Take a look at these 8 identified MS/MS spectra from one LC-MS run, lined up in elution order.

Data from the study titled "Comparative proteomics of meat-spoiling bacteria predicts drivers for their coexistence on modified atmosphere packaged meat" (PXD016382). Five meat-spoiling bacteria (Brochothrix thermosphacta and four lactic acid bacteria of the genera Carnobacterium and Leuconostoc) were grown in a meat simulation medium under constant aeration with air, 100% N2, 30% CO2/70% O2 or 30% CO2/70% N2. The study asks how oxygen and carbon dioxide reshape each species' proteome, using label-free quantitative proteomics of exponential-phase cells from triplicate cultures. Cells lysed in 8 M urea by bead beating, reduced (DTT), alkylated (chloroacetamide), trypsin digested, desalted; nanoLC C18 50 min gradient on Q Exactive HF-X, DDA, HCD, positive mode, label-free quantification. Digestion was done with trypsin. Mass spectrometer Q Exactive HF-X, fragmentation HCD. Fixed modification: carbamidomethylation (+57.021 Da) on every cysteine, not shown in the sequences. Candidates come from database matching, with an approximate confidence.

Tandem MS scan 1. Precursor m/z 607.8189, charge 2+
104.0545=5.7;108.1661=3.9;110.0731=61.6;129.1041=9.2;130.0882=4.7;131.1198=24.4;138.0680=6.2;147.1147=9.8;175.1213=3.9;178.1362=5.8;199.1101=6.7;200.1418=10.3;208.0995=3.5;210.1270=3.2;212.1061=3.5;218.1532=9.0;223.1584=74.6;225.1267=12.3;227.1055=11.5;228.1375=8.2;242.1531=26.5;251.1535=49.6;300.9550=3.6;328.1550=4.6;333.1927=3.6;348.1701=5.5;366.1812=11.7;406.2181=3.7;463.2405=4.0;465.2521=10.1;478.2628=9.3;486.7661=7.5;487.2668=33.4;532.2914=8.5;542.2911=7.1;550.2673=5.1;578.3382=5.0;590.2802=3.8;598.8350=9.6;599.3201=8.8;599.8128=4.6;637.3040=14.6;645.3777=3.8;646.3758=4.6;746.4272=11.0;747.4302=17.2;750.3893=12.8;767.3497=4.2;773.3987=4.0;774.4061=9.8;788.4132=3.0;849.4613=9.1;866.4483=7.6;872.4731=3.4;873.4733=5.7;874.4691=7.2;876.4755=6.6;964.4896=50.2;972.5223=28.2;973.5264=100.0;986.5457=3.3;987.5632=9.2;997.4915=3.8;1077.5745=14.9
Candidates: {"HIDVISSGGMAK": "90%"}
Modified residues: none
Chemical formula: C51H87N15O17S
Mass error: +8.8 ppm
Share of listed intensity explained: 47%
Precursor neutral mass: 1213.623 Da
Matched peaks: 104.0545: immonium M; 110.0731: immonium H; 129.1041: y1-H2O; 130.0882: y1-NH3; 147.1147: y1; 200.1418: y2-H2O; 218.1532: y2; 223.1584: a2; 251.1535: b2; 333.1927: b6++; 348.1701: b3-H2O; 366.1812: b3; 406.2181: y4; 463.2405: y5; 465.2521: b4; 550.2673: y6; 578.3382: b5; 637.3040: y7; 750.3893: y8; 849.4613: y9; 866.4483: b9; 964.4896: y10; 997.4915: b10; 1077.5745: y11
Probable co-eluting peptide: IQPETIAQASR [z=2] - 175.1213: y1; 242.1531: b2; 532.2914: y5; 645.3777: y6; 746.4272: y7; 972.5223: y9

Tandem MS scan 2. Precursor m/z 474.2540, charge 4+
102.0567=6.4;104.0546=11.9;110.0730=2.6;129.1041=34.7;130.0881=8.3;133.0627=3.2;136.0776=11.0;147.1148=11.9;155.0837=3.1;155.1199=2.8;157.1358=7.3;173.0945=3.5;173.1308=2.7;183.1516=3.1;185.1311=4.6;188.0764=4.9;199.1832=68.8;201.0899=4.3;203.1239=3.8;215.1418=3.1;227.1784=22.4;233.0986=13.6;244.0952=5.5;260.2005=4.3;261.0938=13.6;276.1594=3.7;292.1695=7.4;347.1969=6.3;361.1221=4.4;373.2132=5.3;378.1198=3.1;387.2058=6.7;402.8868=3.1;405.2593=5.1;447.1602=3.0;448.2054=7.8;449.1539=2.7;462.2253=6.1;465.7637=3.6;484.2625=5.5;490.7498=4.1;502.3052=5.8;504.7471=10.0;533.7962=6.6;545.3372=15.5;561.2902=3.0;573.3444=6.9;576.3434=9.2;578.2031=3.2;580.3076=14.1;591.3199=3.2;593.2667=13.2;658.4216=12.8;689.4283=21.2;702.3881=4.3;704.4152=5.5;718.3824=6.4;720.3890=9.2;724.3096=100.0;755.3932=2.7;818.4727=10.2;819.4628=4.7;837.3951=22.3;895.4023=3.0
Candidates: {"AEDKHNAEILAEANQLK": "90%"}
Modified residues: none
Chemical formula: C80H132N24O29
Mass error: +14.6 ppm
Share of listed intensity explained: 19%
Organism: Carnobacterium divergens
Precursor neutral mass: 1892.987 Da
Matched peaks: 102.0567: immonium E; 110.0730: immonium H; 129.1041: y1-H2O; 130.0881: y1-NH3; 147.1148: y1; 173.0945: a2; 201.0899: b2; 260.2005: y2; 448.2054: b8++; 484.2625: y13+++; 502.3052: y4; 504.7471: b9++; 561.2902: b10++; 573.3444: y5; 702.3881: y6; 895.4023: b8

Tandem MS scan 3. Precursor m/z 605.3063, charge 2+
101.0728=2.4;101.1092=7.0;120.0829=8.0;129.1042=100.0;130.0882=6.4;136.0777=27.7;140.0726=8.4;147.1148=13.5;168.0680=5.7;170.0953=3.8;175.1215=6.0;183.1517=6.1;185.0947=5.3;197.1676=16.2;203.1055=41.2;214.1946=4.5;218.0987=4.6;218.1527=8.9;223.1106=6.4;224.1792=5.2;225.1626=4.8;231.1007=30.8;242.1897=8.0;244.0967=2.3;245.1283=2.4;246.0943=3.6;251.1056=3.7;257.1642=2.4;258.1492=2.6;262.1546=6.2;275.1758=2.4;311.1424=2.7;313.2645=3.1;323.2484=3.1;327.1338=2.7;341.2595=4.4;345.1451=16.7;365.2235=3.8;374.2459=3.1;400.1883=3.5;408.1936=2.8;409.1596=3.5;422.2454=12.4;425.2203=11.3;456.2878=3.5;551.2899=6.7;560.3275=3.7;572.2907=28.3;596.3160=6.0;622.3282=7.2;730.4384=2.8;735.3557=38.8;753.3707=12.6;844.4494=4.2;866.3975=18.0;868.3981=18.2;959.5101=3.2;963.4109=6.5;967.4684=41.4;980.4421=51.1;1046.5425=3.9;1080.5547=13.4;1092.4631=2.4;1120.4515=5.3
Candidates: {"YSDNGLWVQK": "90%"}
Modified residues: none
Chemical formula: C55H80N14O17
Mass error: +12.8 ppm
Share of listed intensity explained: 27%
Precursor neutral mass: 1208.598 Da
Matched peaks: 101.0728: immonium Q; 101.1092: immonium K; 129.1042: y1-H2O; 130.0882: y1-NH3; 136.0777: immonium Y; 147.1148: y1; 223.1106: a2; 251.1056: b2; 257.1642: y2-H2O; 258.1492: y2-NH3; 275.1758: y2; 374.2459: y3; 560.3275: y4; 730.4384: y6; 959.5101: y8; 1046.5425: y9
Probable co-eluting peptide: TENMYFYSR [z=2] - 175.1215: y1; 231.1007: b2; 262.1546: y2; 345.1451: b3; 425.2203: y3; 572.2907: y4; 735.3557: y5; 866.3975: y6; 980.4421: y7

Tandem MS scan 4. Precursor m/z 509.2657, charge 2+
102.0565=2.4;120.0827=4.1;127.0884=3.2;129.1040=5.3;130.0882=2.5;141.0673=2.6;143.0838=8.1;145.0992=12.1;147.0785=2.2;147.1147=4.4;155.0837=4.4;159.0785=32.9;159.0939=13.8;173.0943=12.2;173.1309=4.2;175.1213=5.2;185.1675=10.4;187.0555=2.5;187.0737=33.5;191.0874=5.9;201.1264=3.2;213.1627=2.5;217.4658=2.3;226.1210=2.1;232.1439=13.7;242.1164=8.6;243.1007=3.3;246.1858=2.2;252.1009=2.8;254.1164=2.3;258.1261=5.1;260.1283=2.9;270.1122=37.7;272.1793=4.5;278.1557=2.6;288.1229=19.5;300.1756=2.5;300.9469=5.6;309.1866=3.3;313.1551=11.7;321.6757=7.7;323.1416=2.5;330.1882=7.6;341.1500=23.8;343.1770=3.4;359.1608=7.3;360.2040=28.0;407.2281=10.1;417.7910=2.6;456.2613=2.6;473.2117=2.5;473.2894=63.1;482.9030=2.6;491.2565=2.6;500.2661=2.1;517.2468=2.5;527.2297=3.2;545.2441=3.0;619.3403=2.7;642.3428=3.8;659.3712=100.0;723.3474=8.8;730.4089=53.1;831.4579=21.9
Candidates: {"DATAWLQGR": "99%"}
Modified residues: none
Chemical formula: C44H68N14O14
Mass error: +12.7 ppm
Share of listed intensity explained: 80%
Precursor neutral mass: 1016.517 Da
Matched peaks: 145.0992: AT-CO internal; 155.0837: AT-H2O internal; 159.0785: a2; 159.0939: immonium W; 173.0943: AT internal; 175.1213: y1; 187.0737: b2; 232.1439: y2; 258.1261: AW internal; 260.1283: a3; 270.1122: b3-H2O; 272.1793: WL-CO internal; 288.1229: b3; 300.1756: WL internal; 321.6757: y5-NH3++; 330.1882: y5++; 341.1500: b4-H2O; 343.1770: y3-NH3; 359.1608: b4; 360.2040: y3; 407.2281: y7-H2O++; 456.2613: y4-NH3; 473.2894: y4; 500.2661: prec-H2O++; 517.2468: a5; 527.2297: b5-H2O; 545.2441: b5; 642.3428: y5-NH3; 659.3712: y5; 730.4089: y6; 831.4579: y7

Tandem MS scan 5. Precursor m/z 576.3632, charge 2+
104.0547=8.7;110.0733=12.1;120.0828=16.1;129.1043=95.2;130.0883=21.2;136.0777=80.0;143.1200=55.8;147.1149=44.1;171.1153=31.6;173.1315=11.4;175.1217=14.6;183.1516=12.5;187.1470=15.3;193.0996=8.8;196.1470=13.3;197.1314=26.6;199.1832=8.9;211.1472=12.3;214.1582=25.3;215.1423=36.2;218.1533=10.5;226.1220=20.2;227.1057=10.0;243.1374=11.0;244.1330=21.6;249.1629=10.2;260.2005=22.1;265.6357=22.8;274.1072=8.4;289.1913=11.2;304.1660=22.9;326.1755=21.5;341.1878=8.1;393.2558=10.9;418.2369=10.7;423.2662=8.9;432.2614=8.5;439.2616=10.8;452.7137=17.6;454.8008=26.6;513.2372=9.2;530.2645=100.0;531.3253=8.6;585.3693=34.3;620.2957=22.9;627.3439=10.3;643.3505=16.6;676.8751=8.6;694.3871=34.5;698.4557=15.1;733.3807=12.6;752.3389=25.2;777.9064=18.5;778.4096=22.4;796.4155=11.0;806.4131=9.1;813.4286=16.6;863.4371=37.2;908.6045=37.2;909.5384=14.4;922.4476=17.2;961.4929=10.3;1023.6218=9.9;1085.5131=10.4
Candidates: {"KDPIIPDLIK": "99%"}
Modified residues: none
Chemical formula: C54H94N12O15
Mass error: +13.6 ppm
Share of listed intensity explained: 24%
Organism: Carnobacterium divergens
Precursor neutral mass: 1150.712 Da
Matched peaks: 129.1043: y1-H2O; 130.0883: y1-NH3; 147.1149: y1; 226.1220: b2-H2O; 227.1057: b2-NH3; 244.1330: b2; 260.2005: y2; 341.1878: b3; 454.8008: y8++; 585.3693: y5; 698.4557: y6; 1023.6218: y9
Probable co-eluting peptide: KVDYDMIGYLPEER [z=3] - 175.1217: y1; 304.1660: y2; 530.2645: y4; 643.3505: y5; 752.3389: b6; 806.4131: y6; 863.4371: y7; 922.4476: b8; 1085.5131: b9

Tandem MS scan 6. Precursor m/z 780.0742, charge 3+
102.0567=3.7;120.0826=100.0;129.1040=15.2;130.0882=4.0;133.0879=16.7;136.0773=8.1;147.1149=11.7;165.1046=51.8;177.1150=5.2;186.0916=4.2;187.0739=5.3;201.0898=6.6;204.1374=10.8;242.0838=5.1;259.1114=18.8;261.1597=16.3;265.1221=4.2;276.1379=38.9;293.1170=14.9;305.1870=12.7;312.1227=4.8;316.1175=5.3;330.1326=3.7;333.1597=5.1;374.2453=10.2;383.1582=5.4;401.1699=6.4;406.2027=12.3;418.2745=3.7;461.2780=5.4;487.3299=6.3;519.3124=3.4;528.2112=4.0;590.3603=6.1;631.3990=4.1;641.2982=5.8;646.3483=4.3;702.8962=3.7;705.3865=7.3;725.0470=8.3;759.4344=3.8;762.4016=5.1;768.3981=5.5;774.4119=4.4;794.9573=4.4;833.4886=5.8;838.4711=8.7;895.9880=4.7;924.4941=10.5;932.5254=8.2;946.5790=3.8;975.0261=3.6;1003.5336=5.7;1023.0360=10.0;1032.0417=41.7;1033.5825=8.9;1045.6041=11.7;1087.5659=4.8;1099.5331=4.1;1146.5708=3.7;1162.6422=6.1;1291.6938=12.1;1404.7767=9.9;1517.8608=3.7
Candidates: {"FQGGTGDSALLEESLKDATLTGK": "99%"}
Modified residues: none
Chemical formula: C100H164N26O38
Mass error: +13.2 ppm
Share of listed intensity explained: 60%
Precursor neutral mass: 2337.201 Da
Matched peaks: 102.0567: immonium E; 120.0826: immonium F; 129.1040: y1-H2O; 130.0882: y1-NH3; 147.1149: y1; 186.0916: QG internal; 187.0739: DA internal; 204.1374: y2; 259.1114: b2-NH3; 276.1379: b2; 305.1870: y3; 333.1597: b3; 418.2745: y4; 590.3603: y6; 646.3483: y12++; 702.8962: y13++; 705.3865: y7; 759.4344: y14++; 794.9573: y15++; 833.4886: y8; 838.4711: y16++; 895.9880: y17++; 924.4941: y18++; 946.5790: y9; 975.0261: y19++; 1003.5336: y20++; 1023.0360: y21-H2O++; 1032.0417: y21++; 1087.5659: y22-NH3++; 1162.6422: y11; 1291.6938: y12; 1404.7767: y13; 1517.8608: y14
Probable co-eluting peptide: EAEAILDSVGITVNK [z=2] - 201.0898: b2; 261.1597: y2; 330.1326: b3; 401.1699: b4; 461.2780: y4; 1045.6041: y10

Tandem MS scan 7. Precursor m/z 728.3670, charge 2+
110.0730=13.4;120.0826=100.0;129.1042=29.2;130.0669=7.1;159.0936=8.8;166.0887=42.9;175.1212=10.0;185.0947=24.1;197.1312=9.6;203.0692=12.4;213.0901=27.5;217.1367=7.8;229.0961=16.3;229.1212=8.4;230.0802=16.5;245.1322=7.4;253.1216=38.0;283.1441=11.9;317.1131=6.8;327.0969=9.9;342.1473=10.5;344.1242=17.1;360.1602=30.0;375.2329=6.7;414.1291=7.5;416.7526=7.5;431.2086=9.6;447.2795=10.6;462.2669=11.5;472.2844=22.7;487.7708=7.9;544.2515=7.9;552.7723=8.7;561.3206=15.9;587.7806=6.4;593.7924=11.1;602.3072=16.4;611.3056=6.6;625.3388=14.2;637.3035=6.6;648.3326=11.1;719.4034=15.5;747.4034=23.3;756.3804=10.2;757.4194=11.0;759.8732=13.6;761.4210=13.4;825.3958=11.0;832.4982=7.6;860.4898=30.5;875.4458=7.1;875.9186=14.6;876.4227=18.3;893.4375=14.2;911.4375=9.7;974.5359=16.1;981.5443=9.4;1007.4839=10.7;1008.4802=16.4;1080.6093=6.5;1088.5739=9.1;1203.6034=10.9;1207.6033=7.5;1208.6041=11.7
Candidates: {"VPLHNWLNNDSF": "99%"}
Modified residues: none
Chemical formula: C67H94N18O19
Mass error: +17.3 ppm
Share of listed intensity explained: 46%
Precursor neutral mass: 1454.719 Da
Matched peaks: 110.0730: immonium H; 120.0826: immonium F; 159.0936: immonium W; 166.0887: y1; 197.1312: b2; 253.1216: y2; 317.1131: NDS internal; 344.1242: NND internal; 447.2795: b4; 487.7708: b8++; 561.3206: b5; 593.7924: b10-NH3++; 602.3072: b10++; 648.3326: PLHNW internal; 719.4034: a6; 747.4034: b6; 761.4210: PLHNWL internal; 832.4982: a7; 860.4898: b7; 974.5359: b8; 1088.5739: b9; 1203.6034: b10

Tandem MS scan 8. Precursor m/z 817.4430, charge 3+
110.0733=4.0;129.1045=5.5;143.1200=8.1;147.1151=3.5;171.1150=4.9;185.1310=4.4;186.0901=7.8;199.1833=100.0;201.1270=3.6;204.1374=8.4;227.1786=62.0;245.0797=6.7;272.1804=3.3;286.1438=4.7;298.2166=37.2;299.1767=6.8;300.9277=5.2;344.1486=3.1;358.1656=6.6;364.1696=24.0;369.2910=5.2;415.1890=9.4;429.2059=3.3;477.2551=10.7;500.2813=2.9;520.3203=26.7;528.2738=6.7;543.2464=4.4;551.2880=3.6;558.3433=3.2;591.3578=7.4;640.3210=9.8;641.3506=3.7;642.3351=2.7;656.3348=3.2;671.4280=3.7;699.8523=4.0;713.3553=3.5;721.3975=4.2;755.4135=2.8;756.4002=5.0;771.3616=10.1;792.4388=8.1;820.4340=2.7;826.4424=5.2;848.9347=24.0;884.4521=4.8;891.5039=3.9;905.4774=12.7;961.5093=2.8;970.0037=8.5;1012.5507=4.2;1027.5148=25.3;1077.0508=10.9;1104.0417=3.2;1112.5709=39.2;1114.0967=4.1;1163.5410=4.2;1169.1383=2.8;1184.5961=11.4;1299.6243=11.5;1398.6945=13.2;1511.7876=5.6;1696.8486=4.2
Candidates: {"IIAVDELGQIVDGDKIMYICGK": "99%"}
Modified residues: only the fixed ones
Chemical formula: C108H180N26O34S2
Mass error: +19.4 ppm
Share of listed intensity explained: 79%
Organism: Carnobacterium divergens
Precursor neutral mass: 2449.307 Da
Matched peaks: 129.1045: y1-H2O; 143.1200: AV-CO internal; 147.1151: y1; 171.1150: AV internal; 185.1310: IA internal; 186.0901: GQ internal; 199.1833: a2; 204.1374: y2; 227.1786: b2; 245.0797: DE internal; 286.1438: AVD internal; 298.2166: b3; 299.1767: LGQ internal; 344.1486: VDE internal; 358.1656: DEL internal; 364.1696: y3; 415.1890: AVDE internal; 477.2551: y4; 640.3210: y5; 699.8523: y12++; 756.4002: y13++; 771.3616: y6; 848.9347: y15++; 884.4521: y7; 905.4774: y16++; 970.0037: y17++; 1012.5507: y8; 1027.5148: y18++; 1077.0508: y19++; 1112.5709: y20++; 1184.5961: y10; 1299.6243: y11; 1398.6945: y12; 1511.7876: y13; 1696.8486: y15